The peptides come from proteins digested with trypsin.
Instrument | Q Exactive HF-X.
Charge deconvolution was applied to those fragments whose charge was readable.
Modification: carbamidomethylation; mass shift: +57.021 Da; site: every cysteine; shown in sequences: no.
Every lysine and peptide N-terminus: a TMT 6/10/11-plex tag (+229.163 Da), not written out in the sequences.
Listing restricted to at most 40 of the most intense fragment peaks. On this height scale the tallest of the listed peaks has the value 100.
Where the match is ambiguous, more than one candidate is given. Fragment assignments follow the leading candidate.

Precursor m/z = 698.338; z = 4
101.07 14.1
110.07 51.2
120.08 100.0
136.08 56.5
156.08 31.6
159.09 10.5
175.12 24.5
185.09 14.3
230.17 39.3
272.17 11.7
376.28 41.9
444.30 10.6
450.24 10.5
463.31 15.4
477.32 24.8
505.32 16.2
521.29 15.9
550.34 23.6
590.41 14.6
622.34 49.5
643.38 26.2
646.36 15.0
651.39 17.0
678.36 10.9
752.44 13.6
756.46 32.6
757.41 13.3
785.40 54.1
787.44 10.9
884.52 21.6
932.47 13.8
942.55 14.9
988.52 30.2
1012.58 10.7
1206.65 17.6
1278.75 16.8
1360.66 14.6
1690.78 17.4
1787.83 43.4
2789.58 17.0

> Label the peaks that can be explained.
175.12 (y1), 444.30 (y3), 646.36 (y5), 988.52 (y8), 1360.66 (y11), 1690.78 (y14), 1787.83 (y15), 521.29 (b3), 622.34 (b4), 785.40 (b5), 932.47 (b6), 757.41 (a5), 185.09 (int PS), 120.08 (imm F), 136.08 (imm Y), 159.09 (imm W), 230.17 (whole tag)

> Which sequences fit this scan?
GSFTYFAPSNEAWDNLDSDIRR [high, 99%]

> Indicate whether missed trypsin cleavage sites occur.
1, on the C-terminal side of R21.

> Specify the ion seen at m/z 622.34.
The m/z 622.34 peak is b4, meaning the first 4 residues (GSFT), charge 1+.

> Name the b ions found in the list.
b3, b4, b5 and b6.

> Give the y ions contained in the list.
y1, y3, y5, y8, y11, y14 and y15.